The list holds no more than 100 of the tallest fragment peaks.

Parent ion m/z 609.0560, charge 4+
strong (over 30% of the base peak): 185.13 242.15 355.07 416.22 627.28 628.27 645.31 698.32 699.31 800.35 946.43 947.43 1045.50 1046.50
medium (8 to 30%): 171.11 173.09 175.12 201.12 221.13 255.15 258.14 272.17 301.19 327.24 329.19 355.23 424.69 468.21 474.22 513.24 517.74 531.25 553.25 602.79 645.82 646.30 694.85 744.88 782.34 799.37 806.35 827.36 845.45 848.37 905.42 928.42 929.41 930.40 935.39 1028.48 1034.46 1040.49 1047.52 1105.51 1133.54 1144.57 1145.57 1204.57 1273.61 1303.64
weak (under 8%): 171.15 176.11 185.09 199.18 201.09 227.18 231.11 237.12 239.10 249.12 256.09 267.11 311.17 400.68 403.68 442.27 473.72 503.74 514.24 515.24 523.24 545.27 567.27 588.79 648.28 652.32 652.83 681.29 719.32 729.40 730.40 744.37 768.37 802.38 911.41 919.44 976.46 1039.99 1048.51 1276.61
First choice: ALGISPFHEHAEVVFTAND(-h2o)SGPR
How sure: 85%
Other contenders: none
Mods: dehydration on D19; Error: +3.1 ppm; Bond coverage: 17 of 22; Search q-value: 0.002; Source protein: Transthyretin (TTR, P02766); Precursor neutral mass: 2432.195 Da
Matched peaks: y1 175.12; y2 272.17; y3 329.19; y4 416.22; y5 513.24; y6 627.28; y7 698.32; y8 799.37; y9 946.43; y9(2+) 473.72; y10 1045.50; y11 1144.57; y12 1273.61; y19(2+) 1039.99; b2 185.13; b3 242.15; b4 355.23; b5 442.27; b10(2+) 545.27; b12(2+) 645.31; b13(2+) 694.85; y2-NH3 255.15; y7-NH3 681.29; y8-NH3 782.34; y9-H2O 928.42; y9-NH3 929.41; y10-NH3 1028.48; a4 327.24; int(LG) 171.11; int(TA) 173.09; int(SP) 185.09; int(AE) 201.09; int(IS) 201.12; int(FT-CO) 221.13; int(FT-H2O) 231.11; int(FT) 249.12; int(GIS) 258.14; int(HE) 267.11; int(PFHEHA) 719.32; y9+i 947.43; y19(2+)+i 1040.49; y10+i 1046.50; y11+i 1145.57

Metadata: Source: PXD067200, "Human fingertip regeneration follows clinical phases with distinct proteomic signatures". Derived from Homo sapiens. Wound fluid proteins separated by gel; gel regions excised, reduced, alkylated, in-gel trypsin digested; retention time peptide standards spiked; nano-LC with trap column, 90 min gradient; Q Exactive HF data-dependent acquisition, label-free. Conditions of this sample: material: wound fluid; clinical group: fingertip amputation wound; treatment: silicone finger cap. Proteins were subjected to digestion with trypsin. Which instrument? Q Exactive HF.